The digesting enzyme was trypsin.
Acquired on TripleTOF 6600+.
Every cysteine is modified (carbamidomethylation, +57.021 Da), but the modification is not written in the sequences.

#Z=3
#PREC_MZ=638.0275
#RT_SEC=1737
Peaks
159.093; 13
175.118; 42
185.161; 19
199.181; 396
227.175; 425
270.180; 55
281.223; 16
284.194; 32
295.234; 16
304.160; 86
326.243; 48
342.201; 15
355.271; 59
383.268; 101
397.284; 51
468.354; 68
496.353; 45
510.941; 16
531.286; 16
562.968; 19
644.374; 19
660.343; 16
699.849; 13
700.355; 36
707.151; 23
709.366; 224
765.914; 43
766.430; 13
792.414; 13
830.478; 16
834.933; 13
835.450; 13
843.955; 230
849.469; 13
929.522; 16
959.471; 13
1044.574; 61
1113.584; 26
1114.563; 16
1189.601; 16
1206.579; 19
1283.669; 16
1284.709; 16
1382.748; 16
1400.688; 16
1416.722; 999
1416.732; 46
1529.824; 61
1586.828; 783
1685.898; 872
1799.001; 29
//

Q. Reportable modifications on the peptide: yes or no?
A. No modifications to list.

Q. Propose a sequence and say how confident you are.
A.
- LLVGLPINNELRFEER, almost certain, 99%

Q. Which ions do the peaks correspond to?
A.
175.118: y(1)
199.181: a(2)
227.175: b(2)
270.180: int LVG
304.160: y(2)
326.243: b(3)
355.271: a(4)
383.268: b(4)
468.354: a(5)
496.353: b(5)
660.343: y(10)++
699.849: y(11)-H2O++
700.355: y(11)-NH3++
834.933: y(14)-NH3++
849.469: y(6)
1206.579: y(9)
1416.722: y(11)
1529.824: y(12)
1586.828: y(13)
1685.898: y(14)
1799.001: y(15)

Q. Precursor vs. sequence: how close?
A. The expected m/z is 638.0265, making the error +1.5 ppm.